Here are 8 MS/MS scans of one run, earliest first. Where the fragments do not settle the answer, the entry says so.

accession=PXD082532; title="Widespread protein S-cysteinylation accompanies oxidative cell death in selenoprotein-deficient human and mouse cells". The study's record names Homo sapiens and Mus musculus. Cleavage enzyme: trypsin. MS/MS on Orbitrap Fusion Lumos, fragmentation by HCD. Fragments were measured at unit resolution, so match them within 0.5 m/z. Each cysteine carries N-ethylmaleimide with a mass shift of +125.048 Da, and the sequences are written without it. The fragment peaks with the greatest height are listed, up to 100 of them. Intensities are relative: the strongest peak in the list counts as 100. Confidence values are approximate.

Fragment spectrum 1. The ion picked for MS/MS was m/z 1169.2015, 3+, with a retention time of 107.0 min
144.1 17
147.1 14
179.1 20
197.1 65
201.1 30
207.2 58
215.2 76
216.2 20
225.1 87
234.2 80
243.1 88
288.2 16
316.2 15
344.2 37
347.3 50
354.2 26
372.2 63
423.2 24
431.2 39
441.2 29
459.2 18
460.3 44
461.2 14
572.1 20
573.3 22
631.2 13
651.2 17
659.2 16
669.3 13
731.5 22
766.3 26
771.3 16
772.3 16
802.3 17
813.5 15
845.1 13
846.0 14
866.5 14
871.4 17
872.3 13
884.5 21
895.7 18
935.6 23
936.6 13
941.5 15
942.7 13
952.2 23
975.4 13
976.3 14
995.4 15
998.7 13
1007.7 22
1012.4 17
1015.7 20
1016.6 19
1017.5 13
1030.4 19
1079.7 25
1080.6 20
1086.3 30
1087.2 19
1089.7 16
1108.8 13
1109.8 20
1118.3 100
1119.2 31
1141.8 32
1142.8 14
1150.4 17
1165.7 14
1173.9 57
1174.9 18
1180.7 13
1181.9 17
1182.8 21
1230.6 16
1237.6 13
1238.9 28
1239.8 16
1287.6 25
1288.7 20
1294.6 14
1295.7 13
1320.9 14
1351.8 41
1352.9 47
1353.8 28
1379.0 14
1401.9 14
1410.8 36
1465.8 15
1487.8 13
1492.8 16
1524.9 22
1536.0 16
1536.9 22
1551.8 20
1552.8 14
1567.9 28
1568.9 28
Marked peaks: y1 147.1; y2 234.2; y3 347.3; y4 460.3; y5 573.3; y7 731.5; y9 935.6; y11 1079.7; y12 1180.7; y13 1237.6; y14 1294.6; y15 1351.8; y17 1551.8; y18++ 845.1; y19++ 895.7; y20++ 952.2; y22++ 1089.7; y23++ 1118.3; y25++ 1238.9; y26++ 1352.9; y29++ 1567.9; b2 243.1; b3 372.2; b4 459.2; b6 802.3; b7 1030.4; b2-H2O 225.1; b3-H2O 354.2; b4-H2O 441.2; b5-H2O 669.3; a1 144.1; a2 215.2; a3 344.2; a4 431.2; y4 13C 461.2; y9 13C 936.6; y11 13C 1080.6; y14 13C 1295.7; y17 13C 1552.8
Best candidate: [+42.0106]-EAESCDCLQGFQLTHSLGGGTGSGM[+15.9949]GTLLISK [0.40] or [+42.0106]-EAESCDCLQGFQLTHSLGGGTGSGM[+15.9949]GTLLLSK [0.40]

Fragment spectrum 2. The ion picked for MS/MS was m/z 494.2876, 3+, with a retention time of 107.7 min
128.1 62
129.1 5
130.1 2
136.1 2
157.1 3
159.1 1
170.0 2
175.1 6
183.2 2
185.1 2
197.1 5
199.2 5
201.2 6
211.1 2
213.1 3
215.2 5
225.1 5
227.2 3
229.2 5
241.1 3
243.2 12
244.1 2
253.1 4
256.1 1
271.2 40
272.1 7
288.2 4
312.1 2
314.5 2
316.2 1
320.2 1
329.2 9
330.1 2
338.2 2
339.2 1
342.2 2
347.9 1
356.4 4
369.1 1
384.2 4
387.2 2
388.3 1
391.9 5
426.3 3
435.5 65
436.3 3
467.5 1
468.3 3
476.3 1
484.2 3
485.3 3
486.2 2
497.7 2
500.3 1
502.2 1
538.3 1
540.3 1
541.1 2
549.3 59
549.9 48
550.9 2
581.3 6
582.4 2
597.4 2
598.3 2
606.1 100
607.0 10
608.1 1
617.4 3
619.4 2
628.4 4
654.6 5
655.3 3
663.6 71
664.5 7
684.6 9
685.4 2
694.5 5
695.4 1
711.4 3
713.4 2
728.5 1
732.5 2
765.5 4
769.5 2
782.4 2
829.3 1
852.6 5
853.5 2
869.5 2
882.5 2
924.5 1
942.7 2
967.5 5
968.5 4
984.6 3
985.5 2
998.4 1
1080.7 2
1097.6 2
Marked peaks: y1 175.1; y3 329.2; y6 711.4; y7 782.4; y7++ 391.9; y8++ 435.5; y9 984.6; y10++ 549.3; y11++ 606.1; y12++ 663.6; b2 271.2; b3 384.2; y1-H2O 157.1; y4-NH3 468.3; b2-H2O 253.1; a1 128.1; a2 or y4++ 243.2; y9 13C 985.5
Best candidate: [+42.0106]-IDILDSALLRPGR [0.80]

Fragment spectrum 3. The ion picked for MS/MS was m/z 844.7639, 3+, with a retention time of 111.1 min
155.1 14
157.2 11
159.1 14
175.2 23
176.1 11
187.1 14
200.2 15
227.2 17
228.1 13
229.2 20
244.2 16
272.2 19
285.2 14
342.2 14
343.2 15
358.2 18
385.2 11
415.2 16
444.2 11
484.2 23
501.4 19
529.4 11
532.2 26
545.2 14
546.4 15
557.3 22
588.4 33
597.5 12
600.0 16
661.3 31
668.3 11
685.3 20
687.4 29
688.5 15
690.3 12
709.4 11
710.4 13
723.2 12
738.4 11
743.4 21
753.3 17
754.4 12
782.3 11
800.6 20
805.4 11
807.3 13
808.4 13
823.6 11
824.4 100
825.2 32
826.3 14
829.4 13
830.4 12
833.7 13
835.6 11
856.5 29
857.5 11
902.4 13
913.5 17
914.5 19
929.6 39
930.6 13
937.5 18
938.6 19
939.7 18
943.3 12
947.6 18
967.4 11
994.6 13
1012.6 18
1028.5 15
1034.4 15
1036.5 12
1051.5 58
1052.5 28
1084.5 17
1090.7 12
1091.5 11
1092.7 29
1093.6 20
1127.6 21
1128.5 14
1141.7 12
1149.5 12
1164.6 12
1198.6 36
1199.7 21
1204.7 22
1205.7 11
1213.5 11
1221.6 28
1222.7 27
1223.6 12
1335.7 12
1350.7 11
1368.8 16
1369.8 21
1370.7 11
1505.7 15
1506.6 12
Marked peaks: y1 175.2; y4 532.2; y5 661.3; y6 824.4; y7 937.5; y8 1051.5; y9 1164.6; y10 1221.6; y11++ 668.3; b4 444.2; b5 557.3; b6 743.4; b7 856.5; b8 913.5; b9 1012.6; b10 1127.6; b11 1198.6; b11++ 600.0; b13 1368.8; y2-H2O 272.2; b9-H2O 994.6; b13-H2O 1350.7; a2 200.2; Imm-W 159.1; y6 13C 825.2; b7 13C 857.5; y8 13C 1052.5; b10 13C 1128.5; b11 13C 1199.7; y10 13C 1222.7
Best candidate: [+42.0106]-KGSELWLGVDALGLNIYEQNDR [0.30]

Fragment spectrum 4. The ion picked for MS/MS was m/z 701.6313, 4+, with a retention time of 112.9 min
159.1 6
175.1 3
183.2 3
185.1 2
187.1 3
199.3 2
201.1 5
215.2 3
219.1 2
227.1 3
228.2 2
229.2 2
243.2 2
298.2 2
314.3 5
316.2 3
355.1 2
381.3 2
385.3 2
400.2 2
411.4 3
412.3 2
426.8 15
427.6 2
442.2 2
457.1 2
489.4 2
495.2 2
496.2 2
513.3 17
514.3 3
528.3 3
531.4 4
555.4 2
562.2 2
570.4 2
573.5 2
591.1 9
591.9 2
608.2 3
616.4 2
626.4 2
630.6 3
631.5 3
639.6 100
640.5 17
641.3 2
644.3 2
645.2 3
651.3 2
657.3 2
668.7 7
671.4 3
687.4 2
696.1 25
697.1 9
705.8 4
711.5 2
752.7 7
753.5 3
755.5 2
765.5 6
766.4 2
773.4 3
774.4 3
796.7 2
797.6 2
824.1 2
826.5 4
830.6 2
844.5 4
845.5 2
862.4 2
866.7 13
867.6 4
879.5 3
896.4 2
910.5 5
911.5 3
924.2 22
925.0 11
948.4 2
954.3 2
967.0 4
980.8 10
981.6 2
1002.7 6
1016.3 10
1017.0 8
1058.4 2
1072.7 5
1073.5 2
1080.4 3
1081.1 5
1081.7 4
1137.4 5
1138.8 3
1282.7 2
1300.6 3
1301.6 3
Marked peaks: y1 175.1; y3 385.3; y4 513.3; y10++ 591.1; y11++ 639.6; y12++ 696.1; y14++ 866.7; y15++ 924.2; y17++ 1016.3; b2 159.1; b6 531.4; b8 773.4; b9 844.5; b11 1072.7; b12 1300.6; b7-H2O 626.4; y16++ or b18-H2O++ 980.8; y4 13C 514.3; b9 13C 845.5; b11 13C 1073.5; b12 13C 1301.6
Best candidate: ASGTTLLEALDCILPPTRPTDKPLR [0.99]
Cleavages seen: 13 of 24
Termini: one end was not made by the enzyme

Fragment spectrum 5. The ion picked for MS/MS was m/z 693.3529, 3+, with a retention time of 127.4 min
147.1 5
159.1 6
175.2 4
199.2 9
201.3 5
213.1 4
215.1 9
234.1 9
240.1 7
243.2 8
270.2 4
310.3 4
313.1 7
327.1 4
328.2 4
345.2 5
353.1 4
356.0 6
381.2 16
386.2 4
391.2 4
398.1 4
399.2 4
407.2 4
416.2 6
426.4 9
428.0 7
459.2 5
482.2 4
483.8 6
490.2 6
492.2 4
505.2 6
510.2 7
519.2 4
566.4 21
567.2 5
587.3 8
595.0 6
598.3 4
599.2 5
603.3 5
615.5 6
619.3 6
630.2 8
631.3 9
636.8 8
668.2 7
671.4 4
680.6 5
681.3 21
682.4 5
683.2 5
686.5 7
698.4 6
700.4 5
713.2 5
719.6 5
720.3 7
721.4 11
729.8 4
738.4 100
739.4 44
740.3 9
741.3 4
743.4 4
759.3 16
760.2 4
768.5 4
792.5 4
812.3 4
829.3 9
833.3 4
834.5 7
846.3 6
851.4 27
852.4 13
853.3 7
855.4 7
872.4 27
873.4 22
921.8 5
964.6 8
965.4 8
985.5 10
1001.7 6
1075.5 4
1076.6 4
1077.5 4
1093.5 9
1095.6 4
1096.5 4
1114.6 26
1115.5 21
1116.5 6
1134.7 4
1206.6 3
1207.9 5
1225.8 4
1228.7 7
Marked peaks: y1 147.1; y2 234.1; y3 381.2; y5 566.4; y6 681.3; y7 738.4; y8 851.4; y8++ 426.4; y9 964.6; y10 1093.5; y11 1206.6; b6 630.2; b7 759.3; b8 872.4; b9 985.5; b10 1114.6; y7-H2O 720.3; y7-NH3 721.4; Imm-W 159.1; y6 13C 682.4; y7 13C 739.4; b7 13C 760.2; y8 13C 852.4; b10 13C 1115.5
Best candidate: DGLSAWELIELIGN[+0.9840]GQFSK [0.90] or DGLSAWELIELIGNGQ[+0.9840]FSK [0.10]
Cleavages seen: 12 of 18

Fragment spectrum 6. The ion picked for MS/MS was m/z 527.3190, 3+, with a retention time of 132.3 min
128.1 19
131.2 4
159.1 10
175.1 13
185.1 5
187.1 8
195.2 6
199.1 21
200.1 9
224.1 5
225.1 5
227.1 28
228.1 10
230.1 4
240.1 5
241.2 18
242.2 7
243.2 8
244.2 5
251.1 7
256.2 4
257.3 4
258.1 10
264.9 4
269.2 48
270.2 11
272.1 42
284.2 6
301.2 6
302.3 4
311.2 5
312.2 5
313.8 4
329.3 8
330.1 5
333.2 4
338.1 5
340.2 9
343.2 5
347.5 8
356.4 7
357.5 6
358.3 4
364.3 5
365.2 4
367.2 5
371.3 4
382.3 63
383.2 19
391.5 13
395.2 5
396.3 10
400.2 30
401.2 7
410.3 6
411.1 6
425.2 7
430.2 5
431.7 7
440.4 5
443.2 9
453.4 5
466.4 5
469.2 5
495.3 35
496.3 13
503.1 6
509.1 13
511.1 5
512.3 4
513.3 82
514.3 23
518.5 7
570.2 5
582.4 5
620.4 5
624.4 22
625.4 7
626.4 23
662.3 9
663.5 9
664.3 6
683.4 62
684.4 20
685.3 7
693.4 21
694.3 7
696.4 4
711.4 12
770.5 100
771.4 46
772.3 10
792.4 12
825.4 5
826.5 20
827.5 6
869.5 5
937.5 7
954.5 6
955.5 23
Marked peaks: y1 175.1; y2 272.1; y3 400.2; y4 513.3; y5 626.4; y6 683.4; y7 770.5; y8 869.5; b2 269.2; b3 382.3; b5 624.4; b6 711.4; b9 954.5; b2-H2O 251.1; b3-H2O 364.3; b6-H2O 693.4; b7-H2O 792.4; a1 128.1; a2 241.2; b4 or y4-H2O 495.3; y3 13C 401.2; y4 13C 514.3; b5 13C 625.4; y6 13C 684.4; b6-H2O 13C 694.3; y7 13C 771.4
Best candidate: [+42.0106]-LLLLESVSGLLQPR [0.80]

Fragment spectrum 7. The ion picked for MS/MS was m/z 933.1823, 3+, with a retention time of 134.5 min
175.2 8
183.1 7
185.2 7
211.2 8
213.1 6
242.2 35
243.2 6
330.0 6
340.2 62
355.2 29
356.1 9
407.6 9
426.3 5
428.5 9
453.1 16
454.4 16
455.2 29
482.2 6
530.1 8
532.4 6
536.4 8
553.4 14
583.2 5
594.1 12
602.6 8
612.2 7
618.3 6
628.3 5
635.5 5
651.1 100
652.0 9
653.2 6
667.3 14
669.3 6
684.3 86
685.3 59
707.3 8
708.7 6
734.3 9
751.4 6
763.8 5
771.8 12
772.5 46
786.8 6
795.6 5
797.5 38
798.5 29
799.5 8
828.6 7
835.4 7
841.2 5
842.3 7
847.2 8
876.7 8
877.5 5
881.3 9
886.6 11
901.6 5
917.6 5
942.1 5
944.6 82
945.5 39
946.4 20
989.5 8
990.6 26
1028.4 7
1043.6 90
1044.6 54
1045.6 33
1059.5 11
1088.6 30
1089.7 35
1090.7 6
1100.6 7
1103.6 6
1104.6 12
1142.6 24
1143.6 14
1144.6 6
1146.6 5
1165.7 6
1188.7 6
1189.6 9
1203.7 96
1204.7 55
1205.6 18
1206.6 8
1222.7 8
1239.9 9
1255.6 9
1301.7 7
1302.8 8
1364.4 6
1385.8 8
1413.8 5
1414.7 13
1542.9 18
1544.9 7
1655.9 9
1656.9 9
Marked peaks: y1 175.2; y5 684.3; y6 797.5; y7 944.6; y8 1043.6; y9 1142.6; y21++ 1222.7; b2 242.2; b3 355.2; b4 454.4; b5 553.4; b9 989.5; b10 1088.6; b11 1203.7; b11++ 602.6; b12++ 651.1; b13 1413.8; b13++ 707.3; b14 1542.9; b14++ 771.8; b15 1655.9; b15++ 828.6; y5-NH3 667.3; a4 426.3; b3 13C 356.1; y7 13C 945.5; y8 13C 1044.6; y9 13C 1143.6; b11 13C 1204.7; b15 13C 1656.9
Best candidate: [+42.0106]-AQLVVIAHDVDPIELVVFLPALCR [0.65]

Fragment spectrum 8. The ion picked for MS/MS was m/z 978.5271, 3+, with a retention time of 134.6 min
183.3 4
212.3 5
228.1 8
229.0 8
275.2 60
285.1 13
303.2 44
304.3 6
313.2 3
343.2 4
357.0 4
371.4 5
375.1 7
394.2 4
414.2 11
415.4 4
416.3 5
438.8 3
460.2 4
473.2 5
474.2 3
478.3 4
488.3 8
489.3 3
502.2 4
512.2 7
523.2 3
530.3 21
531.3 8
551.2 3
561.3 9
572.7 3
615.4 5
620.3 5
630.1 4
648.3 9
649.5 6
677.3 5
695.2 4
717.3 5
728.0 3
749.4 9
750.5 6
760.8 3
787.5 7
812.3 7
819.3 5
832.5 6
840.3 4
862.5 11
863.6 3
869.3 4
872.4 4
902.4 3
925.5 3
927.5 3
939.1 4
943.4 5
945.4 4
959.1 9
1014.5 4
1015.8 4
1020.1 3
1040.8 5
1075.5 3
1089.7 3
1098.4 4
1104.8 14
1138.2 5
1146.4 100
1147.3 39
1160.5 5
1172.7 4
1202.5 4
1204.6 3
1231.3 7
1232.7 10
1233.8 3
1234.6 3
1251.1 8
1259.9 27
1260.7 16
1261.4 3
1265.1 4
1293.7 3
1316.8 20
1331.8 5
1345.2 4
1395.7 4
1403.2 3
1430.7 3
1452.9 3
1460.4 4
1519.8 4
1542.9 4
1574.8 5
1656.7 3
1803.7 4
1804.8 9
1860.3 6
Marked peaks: y4 414.2; y5 561.3; y6 648.3; y7 749.4; y8 862.5; y9++ 488.3; y10 1104.8; y11 1232.7; y12 1331.8; y14 1574.8; y16++ 902.4; y17++ 959.1; y18++ 1040.8; y20++ 1146.4; y22++ 1231.3; y23++ 1259.9; b2 303.2; b3 416.3; b4 473.2; b5 530.3; b2-H2O 285.1; b5-H2O 512.2; a2 275.2; a6 615.4; y4 13C 415.4; b5 13C 531.3; y8 13C 863.6; y11 13C 1233.8
Best candidate: [+42.0106]-LFIGGLPNYLNDDQVKELLTSFGPLK [0.90]
Cleavages seen: 18 of 25